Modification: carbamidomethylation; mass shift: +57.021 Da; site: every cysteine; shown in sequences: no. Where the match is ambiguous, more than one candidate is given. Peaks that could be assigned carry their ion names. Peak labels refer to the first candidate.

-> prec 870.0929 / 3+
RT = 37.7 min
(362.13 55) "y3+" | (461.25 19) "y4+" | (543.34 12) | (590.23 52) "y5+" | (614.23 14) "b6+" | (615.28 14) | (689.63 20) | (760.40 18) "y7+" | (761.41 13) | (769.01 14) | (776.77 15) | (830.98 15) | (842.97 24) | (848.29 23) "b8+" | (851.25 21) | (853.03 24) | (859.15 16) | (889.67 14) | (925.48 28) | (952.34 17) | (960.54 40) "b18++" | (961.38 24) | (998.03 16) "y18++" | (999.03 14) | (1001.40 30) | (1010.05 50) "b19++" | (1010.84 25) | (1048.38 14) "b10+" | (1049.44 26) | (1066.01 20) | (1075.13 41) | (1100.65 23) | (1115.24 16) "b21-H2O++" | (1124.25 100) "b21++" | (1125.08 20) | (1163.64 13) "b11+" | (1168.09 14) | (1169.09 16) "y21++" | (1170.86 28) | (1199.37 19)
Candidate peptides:
1. TAVNDISFTVDADELQEAVEVSQK, good, 90%
PTMs: none
Calculated mass: 2607.2552 Da
Explained intensity: 46%
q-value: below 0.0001
Residues the ladder does not order: T1-V3, N4-I6, S7-F8, T9-V10, A12-E17, S22-K24

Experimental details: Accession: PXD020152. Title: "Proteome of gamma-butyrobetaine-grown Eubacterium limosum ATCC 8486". This sample is of Eubacterium limosum origin. Experimental condition: strain: ATCC 8486; genome: CP019962.1; material: cells; treatment: gamma-butyrobetaine as growth substrate; dose: 50 mM; medium: defined anaerobic low salt medium. Protease used: trypsin. Measured on Orbitrap Fusion. Fragment m/z values are accurate only to about 0.5.